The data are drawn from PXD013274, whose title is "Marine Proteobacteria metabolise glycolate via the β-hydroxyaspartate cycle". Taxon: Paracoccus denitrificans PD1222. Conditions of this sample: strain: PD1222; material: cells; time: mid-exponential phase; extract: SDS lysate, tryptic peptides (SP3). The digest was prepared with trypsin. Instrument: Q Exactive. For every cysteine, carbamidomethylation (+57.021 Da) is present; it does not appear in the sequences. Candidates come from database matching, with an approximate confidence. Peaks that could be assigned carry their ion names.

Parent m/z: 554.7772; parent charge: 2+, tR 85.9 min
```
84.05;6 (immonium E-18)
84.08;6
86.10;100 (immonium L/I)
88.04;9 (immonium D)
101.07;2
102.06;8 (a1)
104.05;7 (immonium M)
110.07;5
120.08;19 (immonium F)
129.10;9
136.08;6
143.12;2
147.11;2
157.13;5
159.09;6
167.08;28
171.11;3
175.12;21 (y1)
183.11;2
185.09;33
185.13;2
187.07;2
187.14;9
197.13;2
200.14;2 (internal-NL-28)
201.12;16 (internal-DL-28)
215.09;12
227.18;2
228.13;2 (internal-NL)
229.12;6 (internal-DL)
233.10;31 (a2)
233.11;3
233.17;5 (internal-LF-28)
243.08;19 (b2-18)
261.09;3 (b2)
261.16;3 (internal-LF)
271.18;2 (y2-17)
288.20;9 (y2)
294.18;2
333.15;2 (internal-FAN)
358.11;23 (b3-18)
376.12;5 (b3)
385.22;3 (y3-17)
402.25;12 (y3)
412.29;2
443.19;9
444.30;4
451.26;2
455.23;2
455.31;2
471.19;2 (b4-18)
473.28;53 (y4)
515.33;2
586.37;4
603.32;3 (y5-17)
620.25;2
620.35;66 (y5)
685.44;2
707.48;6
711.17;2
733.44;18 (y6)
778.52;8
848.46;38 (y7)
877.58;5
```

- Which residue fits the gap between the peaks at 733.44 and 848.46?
  Gap 115.02: aspartate (D), residue mass 115.03.

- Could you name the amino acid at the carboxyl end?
  It is arginine (R).

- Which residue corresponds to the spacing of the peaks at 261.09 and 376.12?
  Peak-to-peak difference 115.03; matches aspartate (D), residue mass 115.03.

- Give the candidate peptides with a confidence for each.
  - EMDLFANLR (confidence 99%)

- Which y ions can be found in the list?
  y1, y2, y3, y4, y5, y6 and y7.